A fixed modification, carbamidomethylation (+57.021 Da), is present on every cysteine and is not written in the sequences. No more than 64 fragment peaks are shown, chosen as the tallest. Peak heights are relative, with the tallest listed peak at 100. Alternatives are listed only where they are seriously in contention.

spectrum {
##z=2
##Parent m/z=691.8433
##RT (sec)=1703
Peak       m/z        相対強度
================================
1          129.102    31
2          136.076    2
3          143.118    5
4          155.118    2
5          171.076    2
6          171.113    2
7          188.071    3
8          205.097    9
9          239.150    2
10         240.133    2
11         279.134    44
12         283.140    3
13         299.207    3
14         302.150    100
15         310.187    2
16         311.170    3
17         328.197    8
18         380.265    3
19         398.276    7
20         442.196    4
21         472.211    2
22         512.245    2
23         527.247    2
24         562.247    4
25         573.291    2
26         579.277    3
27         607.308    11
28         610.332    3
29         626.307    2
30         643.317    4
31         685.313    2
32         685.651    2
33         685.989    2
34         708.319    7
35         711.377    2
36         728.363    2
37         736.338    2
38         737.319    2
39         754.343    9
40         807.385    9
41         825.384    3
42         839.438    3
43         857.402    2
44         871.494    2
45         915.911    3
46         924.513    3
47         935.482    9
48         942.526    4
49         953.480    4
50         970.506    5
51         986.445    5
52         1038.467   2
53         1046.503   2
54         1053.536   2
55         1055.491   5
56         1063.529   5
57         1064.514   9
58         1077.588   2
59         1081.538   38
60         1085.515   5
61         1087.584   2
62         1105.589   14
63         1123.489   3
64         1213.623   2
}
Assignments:
  205.097 y(1) +W
  302.150 y(2) +P
  1055.491 y(10)
  328.197 b(3) +KQA
  610.332 b(6) +PGQ
  711.377 b(7) +T
  839.438 b(8) +Q
  953.480 b(10) +GG
  1081.538 b(11) +Q
  1038.467 y(10)-NH3
  239.150 b(2)-H2O
  240.133 b(2)-NH3
  310.187 b(3)-H2O
  311.170 b(3)-NH3
  1063.529 b(11)-H2O
  1064.514 b(11)-NH3
  1053.536 a(11)
  283.140 int(PGQ)
  512.245 int(PGQTQ)
Ranked matches: {"KQAPGQTQGGQPW": "99%"}
Modified residues: none
Share of listed intensity explained: 46%
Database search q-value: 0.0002
Source protein: Myb-binding protein 1A (MYBBP1A, Q9BQG0)
Residues: 529-541

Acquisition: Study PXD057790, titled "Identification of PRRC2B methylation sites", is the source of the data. Sample from Homo sapiens. The protease here was chymotrypsin. Note that the data were acquired on Q Exactive with HCD fragmentation.